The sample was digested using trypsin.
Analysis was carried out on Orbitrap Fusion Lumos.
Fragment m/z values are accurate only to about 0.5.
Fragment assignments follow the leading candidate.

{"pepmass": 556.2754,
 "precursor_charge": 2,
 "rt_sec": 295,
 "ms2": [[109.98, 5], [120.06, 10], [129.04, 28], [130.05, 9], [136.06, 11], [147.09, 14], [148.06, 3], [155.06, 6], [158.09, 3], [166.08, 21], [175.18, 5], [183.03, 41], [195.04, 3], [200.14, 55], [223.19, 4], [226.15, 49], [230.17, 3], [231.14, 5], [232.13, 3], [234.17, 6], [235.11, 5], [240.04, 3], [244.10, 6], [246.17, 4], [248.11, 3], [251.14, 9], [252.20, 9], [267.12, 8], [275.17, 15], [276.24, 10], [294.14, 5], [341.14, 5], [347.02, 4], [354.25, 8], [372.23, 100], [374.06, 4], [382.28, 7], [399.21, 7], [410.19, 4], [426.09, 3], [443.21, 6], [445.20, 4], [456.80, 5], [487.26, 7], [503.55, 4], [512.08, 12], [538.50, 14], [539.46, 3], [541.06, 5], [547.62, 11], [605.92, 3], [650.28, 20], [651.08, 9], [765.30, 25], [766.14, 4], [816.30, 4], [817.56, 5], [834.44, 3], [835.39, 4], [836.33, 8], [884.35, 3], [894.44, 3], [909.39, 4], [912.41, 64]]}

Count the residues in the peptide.
Length: 9 residues.

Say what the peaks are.
120.06 Imm-F; 129.04 y1-H2O; 136.06 Imm-Y; 147.09 y1; 183.03 b2-NH3; 200.14 b2; 244.10 y4(2+); 275.17 y2; 354.25 y3-H2O; 372.23 y3; 445.20 b4-NH3; 487.26 y4; 650.28 y5; 765.30 y6; 766.14 y6+i; 894.44 y7-H2O; 912.41 y7

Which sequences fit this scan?
AQFDYDPKK
Est. probability: 99%

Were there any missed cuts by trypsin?
1 found, after K8.

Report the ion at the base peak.
m/z 372.23 is due to y3, that is, the last 3 residues (PKK), charge 1+.

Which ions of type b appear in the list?
b2.

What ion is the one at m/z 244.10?
The ion y4(2+) gives the peak at m/z 244.10; it corresponds to the last 4 residues (DPKK), charge 2+.